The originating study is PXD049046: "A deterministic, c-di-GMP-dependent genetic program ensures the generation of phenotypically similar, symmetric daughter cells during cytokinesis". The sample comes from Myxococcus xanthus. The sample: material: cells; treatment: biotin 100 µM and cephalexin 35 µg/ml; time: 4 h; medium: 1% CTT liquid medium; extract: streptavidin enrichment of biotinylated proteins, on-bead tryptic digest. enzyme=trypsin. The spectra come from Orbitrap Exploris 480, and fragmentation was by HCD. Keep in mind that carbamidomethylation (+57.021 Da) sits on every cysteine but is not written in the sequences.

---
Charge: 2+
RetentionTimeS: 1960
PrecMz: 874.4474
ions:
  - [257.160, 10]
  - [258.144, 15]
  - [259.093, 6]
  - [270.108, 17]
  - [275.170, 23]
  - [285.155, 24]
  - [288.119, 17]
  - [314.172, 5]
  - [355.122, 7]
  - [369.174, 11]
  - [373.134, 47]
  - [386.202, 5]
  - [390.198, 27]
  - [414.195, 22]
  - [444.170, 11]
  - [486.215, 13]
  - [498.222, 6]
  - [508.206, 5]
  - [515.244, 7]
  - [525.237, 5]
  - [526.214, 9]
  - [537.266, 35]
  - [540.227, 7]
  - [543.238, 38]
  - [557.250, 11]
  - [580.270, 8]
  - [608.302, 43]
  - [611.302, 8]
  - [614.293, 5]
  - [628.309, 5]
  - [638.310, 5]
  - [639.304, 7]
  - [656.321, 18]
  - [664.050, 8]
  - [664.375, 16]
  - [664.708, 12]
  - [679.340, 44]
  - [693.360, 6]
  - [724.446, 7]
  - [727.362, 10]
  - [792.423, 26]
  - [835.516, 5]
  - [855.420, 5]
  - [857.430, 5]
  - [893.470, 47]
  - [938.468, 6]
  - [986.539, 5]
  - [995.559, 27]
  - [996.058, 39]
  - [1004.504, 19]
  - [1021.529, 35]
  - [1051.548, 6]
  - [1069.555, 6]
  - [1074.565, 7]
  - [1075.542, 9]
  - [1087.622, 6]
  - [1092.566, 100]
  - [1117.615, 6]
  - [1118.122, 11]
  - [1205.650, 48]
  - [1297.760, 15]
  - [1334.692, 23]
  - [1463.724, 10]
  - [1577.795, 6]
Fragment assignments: 275.170 is y2, 390.198 is y3, 537.266 is y4, 608.302 is y5, 679.340 is y6, 792.423 is y7, 893.470 is y8, 1021.529 is y9, 1092.566 is y10, 1205.650 is y11, 1334.692 is y12, 1463.724 is y13, 285.155 is b3, 414.195 is b4, 543.238 is b5, 656.321 is b6, 727.362 is b7, 855.420 is b8, 1069.555 is b10, 258.144 is y2-NH3, 1004.504 is y9-NH3, 1074.565 is y10-H2O, 1075.542 is y10-NH3, 526.214 is b5-NH3, 638.310 is b6-H2O, 1051.548 is b10-H2O, 257.160 is a3, 386.202 is a4, 515.244 is a5, 259.093 is EE internal, 314.172 is EIA internal, 355.122 is NEE-H2O internal, 373.134 is NEE internal, 486.215 is NEEI internal
Possible peptides:
  AVNEEIAQTLAAFDQK (prob. 99%)
Chemical formula: C76H122N20O27 | Monoisotopic mass: 1746.8788 Da | Bond coverage: 12 of 15 | Precursor neutral mass: 1746.880 Da | Residues the ladder does not order: A1-N3, Q15-K16
Likely also present: GETVPFPGPGGVDIPITVYPRPVQK [z=3] - 288.119 is b3, 724.446 is y6, 1087.622 is y9, 1297.760 is y11